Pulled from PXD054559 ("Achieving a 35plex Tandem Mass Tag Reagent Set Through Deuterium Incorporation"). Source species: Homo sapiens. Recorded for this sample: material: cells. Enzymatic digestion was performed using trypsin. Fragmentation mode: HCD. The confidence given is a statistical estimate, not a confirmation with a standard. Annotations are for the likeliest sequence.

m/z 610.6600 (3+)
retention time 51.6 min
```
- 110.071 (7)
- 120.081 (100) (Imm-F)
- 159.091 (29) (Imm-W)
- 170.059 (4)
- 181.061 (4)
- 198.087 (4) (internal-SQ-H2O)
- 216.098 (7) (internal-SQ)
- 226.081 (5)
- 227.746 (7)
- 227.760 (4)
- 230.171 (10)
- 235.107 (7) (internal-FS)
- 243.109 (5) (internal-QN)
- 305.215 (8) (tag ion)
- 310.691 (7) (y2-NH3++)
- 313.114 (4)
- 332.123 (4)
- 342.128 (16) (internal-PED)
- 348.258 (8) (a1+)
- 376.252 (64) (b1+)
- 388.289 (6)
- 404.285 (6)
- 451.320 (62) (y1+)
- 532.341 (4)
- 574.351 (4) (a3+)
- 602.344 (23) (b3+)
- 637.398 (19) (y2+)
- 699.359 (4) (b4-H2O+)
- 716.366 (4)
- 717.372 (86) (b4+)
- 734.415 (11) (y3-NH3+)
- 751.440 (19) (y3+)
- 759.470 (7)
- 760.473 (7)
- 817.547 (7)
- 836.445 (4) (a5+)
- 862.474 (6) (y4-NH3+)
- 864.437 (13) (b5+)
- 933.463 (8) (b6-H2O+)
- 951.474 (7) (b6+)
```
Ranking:
1. (tmtpro)-APEDFSQNWK(tmtpro) (99%)
Modifications: a TMTpro tag on the N-terminus and a TMTpro tag on K10
Theoretical neutral mass: 1828.9605 Da
Mass error: -1.3 ppm
Matched intensity: 85%
Bonds covered: 8 of 9
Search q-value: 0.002
Organism: Homo sapiens
Observed mass: 1828.958 Da
Residues the ladder does not order: P2-E3